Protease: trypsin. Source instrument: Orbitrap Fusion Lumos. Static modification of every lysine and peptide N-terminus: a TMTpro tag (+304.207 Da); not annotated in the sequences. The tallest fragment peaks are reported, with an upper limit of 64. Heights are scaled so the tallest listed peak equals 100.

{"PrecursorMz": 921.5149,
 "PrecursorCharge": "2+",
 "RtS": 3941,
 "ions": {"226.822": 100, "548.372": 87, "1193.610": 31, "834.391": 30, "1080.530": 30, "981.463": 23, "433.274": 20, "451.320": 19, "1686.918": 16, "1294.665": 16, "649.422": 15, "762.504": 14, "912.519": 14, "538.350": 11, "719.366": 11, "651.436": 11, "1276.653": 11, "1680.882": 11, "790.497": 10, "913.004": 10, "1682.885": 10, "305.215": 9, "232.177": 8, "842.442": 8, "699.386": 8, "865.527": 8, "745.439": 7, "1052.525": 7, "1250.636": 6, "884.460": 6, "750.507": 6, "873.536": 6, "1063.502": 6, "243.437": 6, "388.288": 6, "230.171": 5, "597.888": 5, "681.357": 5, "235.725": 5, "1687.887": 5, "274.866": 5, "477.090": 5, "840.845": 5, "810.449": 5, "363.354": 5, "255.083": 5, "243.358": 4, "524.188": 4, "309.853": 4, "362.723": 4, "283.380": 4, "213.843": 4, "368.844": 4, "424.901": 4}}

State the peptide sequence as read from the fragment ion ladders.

Precursor (2+) at m/z 921.5149: neutral mass 1841.015 Da.

y series (read from the C-terminus; start 19.018, water plus a proton):
y1 451.320: +432.302 = K(+304.21)
y2 548.372: +97.052 = P
y3 649.422: +101.050 = T
y4 762.504: +113.082 = L/I
Step from the final y ion to the whole peptide (MH+): 1079.52 = residues left unassigned

b ladder (N-terminus first), start = proton (1.007):
b1 433.274: +432.267 = Q with the terminal +304.21
b 719.366: +286.092 = residues left unassigned
b 834.391: +115.025 = D
b 981.463: +147.072 = F
b 1080.530: +99.067 = V
b 1193.610: +113.080 = L/I
b 1294.665: +101.055 = T
From: last b ion; to: whole peptide (MH+ - H2O); difference: 529.35 = perhaps K(+304.21) + P (order unknown)

Combined: Q(286.092 Da)DFVLTPK. These steps give only the mass of each gap. I and L are not distinguished.

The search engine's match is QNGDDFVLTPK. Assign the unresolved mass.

NGD weighs 286.091, for the gap of 286.092.
Calculated mass 1841.018 Da; observed 1841.015 Da.

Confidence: almost certain
Assignments: {"y_2": 548.372, "b_8": 1193.610, "b_5": 834.391, "b_7": 1080.530, "b_6": 981.463, "b_1": 433.274, "y_1": 451.320, "b_9": 1294.665, "y_3": 649.422, "y_4": 762.504, "precursor-H2O^2": 912.519, "b_4": 719.366, "b_9-H2O": 1276.653, "precursor-NH3^2": 913.004, "whole tag": 305.215, "b_7-NH3": 1063.502}